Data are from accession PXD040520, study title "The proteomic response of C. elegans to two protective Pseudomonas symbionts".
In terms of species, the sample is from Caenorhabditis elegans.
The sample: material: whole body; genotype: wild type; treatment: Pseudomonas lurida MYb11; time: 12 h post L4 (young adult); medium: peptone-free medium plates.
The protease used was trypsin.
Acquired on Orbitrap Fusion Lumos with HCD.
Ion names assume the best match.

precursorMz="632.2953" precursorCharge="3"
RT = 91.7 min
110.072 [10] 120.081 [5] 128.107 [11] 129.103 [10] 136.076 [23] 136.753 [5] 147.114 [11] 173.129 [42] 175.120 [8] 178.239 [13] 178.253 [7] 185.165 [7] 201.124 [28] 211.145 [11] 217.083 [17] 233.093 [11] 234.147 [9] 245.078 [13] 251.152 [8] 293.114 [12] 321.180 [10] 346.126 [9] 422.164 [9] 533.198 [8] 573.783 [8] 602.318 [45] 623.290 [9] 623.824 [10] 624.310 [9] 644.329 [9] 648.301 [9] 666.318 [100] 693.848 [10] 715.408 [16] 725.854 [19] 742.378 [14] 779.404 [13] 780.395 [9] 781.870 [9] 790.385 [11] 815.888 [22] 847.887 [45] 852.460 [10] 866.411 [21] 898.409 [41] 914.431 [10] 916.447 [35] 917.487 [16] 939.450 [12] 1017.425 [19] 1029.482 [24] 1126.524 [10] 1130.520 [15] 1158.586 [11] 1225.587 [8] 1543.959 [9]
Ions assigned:
- y_1, 147.114
- y_2, 234.147
- y_3, 321.180
- y_6, 666.318
- y_7, 779.404
- y_10, 1158.586
- y_11++, 644.329
- y_12++, 725.854
- y_13++, 790.385
- y_14++, 847.887
- y_15++, 898.409
- b_2, 201.124
- y_1-H2O, 129.103
- y_6-CH4SO, 602.318
- y_6-H2O, 648.301
- y_7-CH4SO, 715.408
- y_8-CH4SO, 852.460
- y_13-NH3++, 781.870
- y_14-CH4SO++, 815.888
- y_15-CH4SO++, 866.411
- a_2, 173.129
- int. IP, 211.145
- int. TD, 217.083
- int. DE, 245.078
- int. LH, 251.152
- int. EY, 293.114
- int. TDE, 346.126
- imm H, 110.072
- imm Y, 136.076
Leading candidate: VTDEYEELHIPTM(ox)SSK (confidence 99%)
Precursor error: -1.3 ppm | Explained intensity: 66% | Residues the ladder does not order: E7-H9, P11-M13